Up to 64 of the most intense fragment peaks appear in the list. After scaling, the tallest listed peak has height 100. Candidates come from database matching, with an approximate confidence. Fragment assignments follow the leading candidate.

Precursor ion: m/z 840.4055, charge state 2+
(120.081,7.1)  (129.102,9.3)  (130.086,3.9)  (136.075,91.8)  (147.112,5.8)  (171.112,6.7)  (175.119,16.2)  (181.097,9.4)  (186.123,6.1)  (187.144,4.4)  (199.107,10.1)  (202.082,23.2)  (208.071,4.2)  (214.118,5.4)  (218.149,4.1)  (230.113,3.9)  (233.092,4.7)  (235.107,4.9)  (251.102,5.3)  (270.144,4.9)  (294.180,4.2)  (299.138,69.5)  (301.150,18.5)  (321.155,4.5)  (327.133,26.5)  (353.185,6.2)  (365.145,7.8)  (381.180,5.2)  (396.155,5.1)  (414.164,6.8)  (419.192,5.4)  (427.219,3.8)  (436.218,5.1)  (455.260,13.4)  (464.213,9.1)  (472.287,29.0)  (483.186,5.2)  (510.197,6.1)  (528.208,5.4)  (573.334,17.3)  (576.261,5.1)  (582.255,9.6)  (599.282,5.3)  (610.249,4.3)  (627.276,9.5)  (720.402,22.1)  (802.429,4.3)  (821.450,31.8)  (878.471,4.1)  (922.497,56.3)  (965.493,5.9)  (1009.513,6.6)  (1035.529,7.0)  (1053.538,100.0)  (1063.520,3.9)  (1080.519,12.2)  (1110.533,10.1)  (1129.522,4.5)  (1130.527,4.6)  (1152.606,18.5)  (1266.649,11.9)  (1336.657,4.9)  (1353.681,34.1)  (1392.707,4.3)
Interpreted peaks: 120.081 F immonium, 136.075 Y immonium, 171.112 int. TP-28, 175.119 y1, 181.097 int. TP-18, 186.123 int. NV-28, 199.107 int. TP, 202.082 int. SN, 214.118 int. NV, 233.092 int. YS-18, 251.102 int. YS, 299.138 a2, 301.150 int. SNV, 327.133 b2, 365.145 int. YSN, 396.155 b3-18, 414.164 b3, 455.260 y4-17, 464.213 int. YSNV, 472.287 y4, 510.197 b4-18, 528.208 b4, 573.334 y5, 599.282 a5, 610.249 b5-17, 627.276 b5, 720.402 y6, 821.450 y7, 922.497 y8, 1035.529 y9-18, 1053.538 y9, 1152.606 y10, 1266.649 y11, 1336.657 y12-17, 1353.681 y12
Match: YYSNVMTTFTPSLR
Chance of being right: 99%
Chemical formula: C76H114N18O23S; Theoretical neutral mass: 1678.8025 Da; Mass error: -3.6 ppm; Share of listed intensity explained: 81%; Backbone bonds with an ion: 10 of 13; Measured neutral mass: 1678.796 Da

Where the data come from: Conditions of this sample: organism: SEM1b microbial consortium (Ruminiclostridium thermocellum, Coprothermobacter proteolyticus, Methanothermobacter thermautotrophicus and others); material: cells from culture; medium: spruce cellulose medium; time: 18 h. The sample was digested using trypsin. Fragmentation: HCD; instrument: Q Exactive.